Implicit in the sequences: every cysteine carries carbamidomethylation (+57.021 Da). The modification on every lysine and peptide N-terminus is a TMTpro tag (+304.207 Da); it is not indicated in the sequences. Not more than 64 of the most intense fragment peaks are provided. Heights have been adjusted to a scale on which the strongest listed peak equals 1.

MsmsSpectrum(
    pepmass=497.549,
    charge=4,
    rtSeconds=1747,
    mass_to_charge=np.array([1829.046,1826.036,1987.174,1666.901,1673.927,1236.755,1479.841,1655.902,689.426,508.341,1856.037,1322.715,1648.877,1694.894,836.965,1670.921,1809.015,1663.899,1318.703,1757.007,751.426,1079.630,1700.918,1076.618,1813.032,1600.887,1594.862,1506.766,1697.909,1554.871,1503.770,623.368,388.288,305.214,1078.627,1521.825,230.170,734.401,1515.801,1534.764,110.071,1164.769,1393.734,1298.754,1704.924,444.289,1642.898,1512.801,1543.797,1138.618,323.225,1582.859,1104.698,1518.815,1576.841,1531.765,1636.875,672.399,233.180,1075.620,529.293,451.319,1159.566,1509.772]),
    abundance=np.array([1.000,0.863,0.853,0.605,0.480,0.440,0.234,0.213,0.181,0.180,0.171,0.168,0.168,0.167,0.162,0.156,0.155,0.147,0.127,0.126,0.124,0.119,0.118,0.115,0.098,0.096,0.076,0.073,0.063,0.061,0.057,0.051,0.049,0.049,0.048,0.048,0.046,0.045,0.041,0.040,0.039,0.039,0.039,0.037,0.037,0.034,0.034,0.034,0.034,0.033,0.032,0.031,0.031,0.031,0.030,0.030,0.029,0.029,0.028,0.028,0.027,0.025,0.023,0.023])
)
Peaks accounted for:
y1 +K 451.319
y2 +G 508.341
y3 +D 623.368
y4 +Q 751.426
y6 +KD 1298.754
b3 +RID 689.426
b5 +KD 1236.755
b7 +QD 1479.841
y4-NH3 734.401
b3-NH3 672.399
b4-NH3 1104.698
p 1987.174
intact tag 305.214
Peptide: RIDKDQDGK, probability 0.99
Modified residues: only the fixed ones
Matched intensity: 26%
Backbone bonds with an ion: 5 of 8
Residues the ladder does not order: R1-D3, K4-D5

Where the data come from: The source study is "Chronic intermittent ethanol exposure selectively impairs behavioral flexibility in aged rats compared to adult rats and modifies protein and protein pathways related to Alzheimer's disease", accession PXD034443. Taxonomy: Rattus norvegicus. Sample details: material: hippocampus; time: aged (70 weeks old at start); tmt mix: ethanol gavage and water gavage rats; fraction: 6. Digested with trypsin. MS used: Q Exactive HF.